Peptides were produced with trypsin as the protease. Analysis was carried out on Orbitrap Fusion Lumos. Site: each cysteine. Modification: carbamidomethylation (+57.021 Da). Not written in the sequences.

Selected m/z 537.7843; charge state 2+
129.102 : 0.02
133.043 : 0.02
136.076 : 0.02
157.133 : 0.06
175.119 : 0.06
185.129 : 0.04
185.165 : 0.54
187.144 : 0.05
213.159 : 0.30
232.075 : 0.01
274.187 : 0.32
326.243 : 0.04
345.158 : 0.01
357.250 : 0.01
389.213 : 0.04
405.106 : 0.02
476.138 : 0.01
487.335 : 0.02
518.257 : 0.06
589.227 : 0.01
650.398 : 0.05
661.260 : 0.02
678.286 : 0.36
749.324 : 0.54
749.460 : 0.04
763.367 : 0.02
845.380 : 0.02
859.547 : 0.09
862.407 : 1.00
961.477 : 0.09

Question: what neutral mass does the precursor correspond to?
By the relation M = (m/z − 1.00728) × 2, M is 1073.554 Da.

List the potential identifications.
LVLACEDVR
P(correct): 0.99
Competing matches: none

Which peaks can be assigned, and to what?
175.119 y1 +R; 274.187 y2 +V; 389.213 y3 +D; 518.257 y4 +E; 678.286 y5 +C; 749.324 y6 +A; 862.407 y7 +L; 961.477 y8 +V; 213.159 b2 +LV; 326.243 b3 +L; 661.260 y5-NH3; 845.380 y7-NH3; 185.165 a2; 157.133 internal-LA-CO; 185.129 internal-LA; 232.075 internal-AC; 345.158 internal-LAC; 405.106 internal-CED; 133.043 Imm-C(cam)

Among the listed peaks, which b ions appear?
b2 and b3.

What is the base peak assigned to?
It is y7 at m/z 862.407: the last 7 residues (LACEDVR), charge 1+.

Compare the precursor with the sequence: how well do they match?
The computed m/z is 537.7842; the error is therefore +0.1 ppm.